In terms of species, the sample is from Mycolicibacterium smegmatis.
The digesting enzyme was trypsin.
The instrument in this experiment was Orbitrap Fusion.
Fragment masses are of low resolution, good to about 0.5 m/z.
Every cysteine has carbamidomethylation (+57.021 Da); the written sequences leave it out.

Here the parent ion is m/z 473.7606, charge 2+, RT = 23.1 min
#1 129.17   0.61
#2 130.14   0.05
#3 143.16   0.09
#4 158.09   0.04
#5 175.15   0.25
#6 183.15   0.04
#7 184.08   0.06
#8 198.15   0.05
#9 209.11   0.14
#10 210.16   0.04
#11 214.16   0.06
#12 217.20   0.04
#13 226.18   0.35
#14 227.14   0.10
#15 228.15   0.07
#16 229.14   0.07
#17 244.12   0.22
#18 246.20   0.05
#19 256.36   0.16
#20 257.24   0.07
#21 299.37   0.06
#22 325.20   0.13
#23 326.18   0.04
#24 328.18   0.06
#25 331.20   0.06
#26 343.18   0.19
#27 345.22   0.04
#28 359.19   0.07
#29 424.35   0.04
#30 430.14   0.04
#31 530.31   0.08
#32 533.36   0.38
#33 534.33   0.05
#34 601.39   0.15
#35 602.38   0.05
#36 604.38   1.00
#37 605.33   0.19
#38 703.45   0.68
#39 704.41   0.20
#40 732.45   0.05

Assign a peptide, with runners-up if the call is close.
DKVAGMVAR 99%

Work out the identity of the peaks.
- y1-NH3, 158.09
- y1, 175.15
- b2-H2O, 226.18
- b2, 244.12
- y2, 246.20
- b3-H2O, 325.20
- y3-NH3, 328.18
- b3, 343.18
- y3, 345.22
- y5, 533.36
- y5 M+1, 534.33
- y6, 604.38
- y6 M+1, 605.33
- y7, 703.45
- y7 M+1, 704.41

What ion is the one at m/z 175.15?
You are looking at y1 at m/z 175.15, which corresponds to the last residue (R), charge 1+.

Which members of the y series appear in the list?
y1, y2, y3, y5, y6 and y7.

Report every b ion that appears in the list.
b2 and b3.

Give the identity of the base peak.
The ion y6 accounts for m/z 604.38: the last 6 residues (AGMVAR), charge 1+.